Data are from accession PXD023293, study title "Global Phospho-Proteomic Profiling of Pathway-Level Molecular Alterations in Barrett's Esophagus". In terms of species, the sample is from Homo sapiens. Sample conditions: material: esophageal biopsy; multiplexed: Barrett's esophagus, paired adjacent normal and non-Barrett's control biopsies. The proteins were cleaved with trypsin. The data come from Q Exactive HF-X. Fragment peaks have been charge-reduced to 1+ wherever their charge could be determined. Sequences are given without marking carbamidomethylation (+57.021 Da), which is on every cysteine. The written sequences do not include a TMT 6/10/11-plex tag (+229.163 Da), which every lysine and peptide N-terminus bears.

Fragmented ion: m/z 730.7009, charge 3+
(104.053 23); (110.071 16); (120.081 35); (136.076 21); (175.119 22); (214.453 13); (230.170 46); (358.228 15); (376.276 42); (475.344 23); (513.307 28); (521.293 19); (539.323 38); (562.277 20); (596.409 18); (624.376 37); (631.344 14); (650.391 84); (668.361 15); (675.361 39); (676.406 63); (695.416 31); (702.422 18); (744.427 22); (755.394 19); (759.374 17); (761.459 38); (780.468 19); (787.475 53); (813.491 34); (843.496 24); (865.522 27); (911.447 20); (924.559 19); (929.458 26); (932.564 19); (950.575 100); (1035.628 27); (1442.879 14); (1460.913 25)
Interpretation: QYFSSSMLN[Deamidated]NIINLCR
Estimated confidence: 55%
Other contenders: QYFSSSMLNN[Deamidated]IINLCR 35%
Positional isomers that this scan does not fully resolve.
Precursor neutral mass: 2189.081 Da
Ions assigned under the best match: 104.053 -> Imm-M | 120.081 -> Imm-F | 136.076 -> Imm-Y | 175.119 -> y1 | 230.170 -> whole tag | 358.228 -> b1 | 521.293 -> b2 | 562.277 -> y4 | 668.361 -> b3 | 675.361 -> y5 | 755.394 -> b4 | 911.447 -> b6-H2O | 929.458 -> b6